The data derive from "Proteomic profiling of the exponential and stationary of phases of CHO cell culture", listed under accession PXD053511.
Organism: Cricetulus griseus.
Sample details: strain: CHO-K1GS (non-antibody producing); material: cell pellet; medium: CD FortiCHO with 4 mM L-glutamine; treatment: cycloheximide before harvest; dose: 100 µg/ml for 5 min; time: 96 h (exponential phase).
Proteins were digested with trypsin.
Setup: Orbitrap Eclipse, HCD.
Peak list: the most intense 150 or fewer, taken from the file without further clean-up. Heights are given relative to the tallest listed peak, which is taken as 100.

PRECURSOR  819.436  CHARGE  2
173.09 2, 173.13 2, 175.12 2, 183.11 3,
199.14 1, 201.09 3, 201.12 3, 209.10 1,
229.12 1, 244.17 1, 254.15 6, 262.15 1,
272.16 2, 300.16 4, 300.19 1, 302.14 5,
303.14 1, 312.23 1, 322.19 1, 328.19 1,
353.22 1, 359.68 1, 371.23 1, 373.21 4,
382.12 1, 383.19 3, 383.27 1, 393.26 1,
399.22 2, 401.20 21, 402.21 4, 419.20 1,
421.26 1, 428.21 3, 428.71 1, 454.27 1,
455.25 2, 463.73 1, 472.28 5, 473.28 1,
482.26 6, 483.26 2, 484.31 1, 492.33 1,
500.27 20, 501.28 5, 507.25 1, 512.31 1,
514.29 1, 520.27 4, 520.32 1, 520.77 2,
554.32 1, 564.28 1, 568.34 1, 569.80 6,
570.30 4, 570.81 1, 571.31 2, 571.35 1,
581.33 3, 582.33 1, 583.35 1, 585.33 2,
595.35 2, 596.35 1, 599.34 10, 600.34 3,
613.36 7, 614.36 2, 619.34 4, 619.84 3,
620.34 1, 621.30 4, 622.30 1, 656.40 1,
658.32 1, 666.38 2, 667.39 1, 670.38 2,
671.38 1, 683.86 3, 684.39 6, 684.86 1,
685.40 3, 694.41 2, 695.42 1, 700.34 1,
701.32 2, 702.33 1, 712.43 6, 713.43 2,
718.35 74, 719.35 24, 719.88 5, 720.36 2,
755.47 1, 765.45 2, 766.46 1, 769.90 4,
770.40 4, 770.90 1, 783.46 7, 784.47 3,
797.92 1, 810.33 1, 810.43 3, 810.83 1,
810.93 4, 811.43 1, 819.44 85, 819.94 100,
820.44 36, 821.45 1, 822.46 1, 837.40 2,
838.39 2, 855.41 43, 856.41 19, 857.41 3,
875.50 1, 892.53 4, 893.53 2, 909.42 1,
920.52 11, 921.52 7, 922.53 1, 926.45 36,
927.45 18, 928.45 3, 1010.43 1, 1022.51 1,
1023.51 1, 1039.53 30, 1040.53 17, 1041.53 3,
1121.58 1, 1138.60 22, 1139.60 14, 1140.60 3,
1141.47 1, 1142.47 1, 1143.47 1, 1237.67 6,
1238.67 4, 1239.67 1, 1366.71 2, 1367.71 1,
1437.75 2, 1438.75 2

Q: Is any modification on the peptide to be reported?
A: None to report.

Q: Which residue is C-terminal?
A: Arginine (R)

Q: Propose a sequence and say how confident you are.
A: VTAEVVLAHPGGGSTSR, confident, 99%

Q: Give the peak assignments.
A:
  819.94 precursor^2 M+1
  819.44 precursor^2
  718.35 y8
  855.41 y9
  820.44 precursor^2 M+2
  926.45 y10
  1039.53 y11
  719.35 y8 M+1
  1138.60 y12
  401.20 b4
  500.27 b5
  856.41 y9 M+1
  927.45 y10 M+1
  1040.53 y11 M+1
  1139.60 y12 M+1
  920.52 b9
  599.34 b6
  783.46 b8
  921.52 b9 M+1
  569.80 y12^2
  482.26 b5-18
  254.15 b3-18
  1237.67 y13
  712.43 b7
  302.14 int. TAE
  501.28 b5 M+1
  472.28 a5
  1238.67 y13 M+1
  300.16 int. AEV
  570.30 y12^2 M+1
  892.53 a9
  621.30 y7
  770.40 y16^2 M+1
  619.34 y13^2
  520.27 y11^2
  810.93 precursor-18^2 M+1
  402.21 b4 M+1
  373.21 a4
  769.90 y16^2
  619.84 y13^2 M+1
  428.21 y9^2
  600.34 b6 M+1
  810.43 precursor-18^2
  1041.53 y11 M+2
  683.86 y14^2
  784.47 b8 M+1
  383.19 b4-18
  183.11 b2-18
  201.12 b2
  581.33 b6-18
  857.41 y9 M+2
  201.09 int. AE
  1140.60 y12 M+2
  928.45 y10 M+2
  520.77 y11^2 M+1
  720.36 y8 M+2
  399.22 int. AEVV
  713.43 b7 M+1
  893.53 a9 M+1
  765.45 b8-18
  1437.75 y15
  701.32 y8-17
  837.40 y9-18
  1366.71 y14
  694.41 b7-18
  272.16 b3
  1438.75 y15 M+1
  175.12 y1
  173.13 a2
  483.26 b5-18 M+1
  173.09 int. TA
  322.19 int. LAH
  1367.71 y14 M+1
  700.34 y8-18
  463.73 y10^2
  811.43 precursor-18^2 M+2
  419.20 y9-18^2
  328.19 int. EVV
  1239.67 y13 M+2
  564.28 y6
  229.12 int. EV
  428.71 y9^2 M+1
  571.35 a6
  473.28 a5 M+1
  1022.51 y11-17
  622.30 y7 M+1
  1121.58 y12-17
  766.46 b8-18 M+1
  922.53 b9 M+2
  582.33 b6-18 M+1
  383.27 int. VVLA
  209.10 int. AH
  770.90 y16^2 M+2
  421.26 int. VLAH
  507.25 y5
  909.42 y10-17
  620.34 y13^2 M+2
  199.14 int. VV
  570.81 y12^2 M+2
  359.68 y8^2
  262.15 y2
  312.23 int. VVL
  695.42 b7-18 M+1
  244.17 a3
  755.47 a8
  702.33 y8-17 M+1
  303.14 int. TAE M+1
  1023.51 y11-17 M+1

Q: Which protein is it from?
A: Dolichyl-diphosphooligosaccharide--protein glycosyltransferase subunit 1 (Rpn1, G3HID0), residues 51 to 67.

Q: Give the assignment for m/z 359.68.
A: Ion y8^2 is the peak at m/z 359.68: the last 8 residues (PGGGSTSR), charge 2+.

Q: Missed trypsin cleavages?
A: It has none.